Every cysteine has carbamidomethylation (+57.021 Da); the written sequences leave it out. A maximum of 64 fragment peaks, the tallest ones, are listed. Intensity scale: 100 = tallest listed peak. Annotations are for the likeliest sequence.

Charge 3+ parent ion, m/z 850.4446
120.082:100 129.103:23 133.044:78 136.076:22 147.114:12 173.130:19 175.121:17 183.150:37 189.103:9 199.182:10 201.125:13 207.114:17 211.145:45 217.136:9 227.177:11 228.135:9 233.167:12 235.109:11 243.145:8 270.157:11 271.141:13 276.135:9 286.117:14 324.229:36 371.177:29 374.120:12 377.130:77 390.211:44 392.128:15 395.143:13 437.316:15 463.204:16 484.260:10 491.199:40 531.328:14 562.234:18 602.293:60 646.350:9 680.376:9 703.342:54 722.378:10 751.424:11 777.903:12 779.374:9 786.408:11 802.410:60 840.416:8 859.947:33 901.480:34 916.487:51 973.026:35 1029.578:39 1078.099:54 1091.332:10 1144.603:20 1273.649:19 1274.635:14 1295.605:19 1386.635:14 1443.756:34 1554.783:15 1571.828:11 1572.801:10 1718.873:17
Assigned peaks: 175.121: y1 +R; 390.211: y3 +QS; 602.293: y5 +PD; 703.342: y6 +T; 802.410: y7 +V; 901.480: y8 +V; 1029.578: y9 +K; 1144.603: y10 +D; 1273.649: y11 +E; 1443.756: y13 +GL; 722.378: y13^2+; 1571.828: y14 +Q; 786.408: y14^2+; 1718.873: y15 +F; 859.947: y15^2+; 916.487: y16^2+ +L; 973.026: y17^2+ +I; 1078.099: y19^2+ +PI; 235.109: b2 +FS; 395.143: b3 +C; 1554.783: y14-NH3; 777.903: y14-NH3^2+; 377.130: b3-H2O; 207.114: a2; 173.130: internal-VT-CO; 183.150: internal-PI-CO; 199.182: internal-II-CO; 201.125: internal-VT; 211.145: internal-PI; 227.177: internal-II; 276.135: internal-FQ; 324.229: internal-PII; 371.177: internal-CPI; 437.316: internal-PIIL; 484.260: internal-CPII; 120.082: imm(F); 133.044: imm(C(cam))
Leading candidate: FSCPIILFQGLEDKVVTPDQSR, probability 99%
Modifications: only the fixed ones
Elemental formula: C114H181N29O35S
Theoretical neutral mass: 2548.2996 Da
Precursor mass error: +4.9 ppm
Stretches of unproven order: F1-S2, P4-I5, G10-L11, P18-D19, Q20-S21

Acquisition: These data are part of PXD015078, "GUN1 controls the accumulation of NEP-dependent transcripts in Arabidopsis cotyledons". The sample analysed here came from Arabidopsis thaliana. Sample conditions: strain: Col-0; genotype: wild type; material: seedlings (cotyledons); treatment: lincomycin; time: 6 days after sowing; extract: soluble protein fraction. Cleaved with trypsin. Spectra from Q Exactive.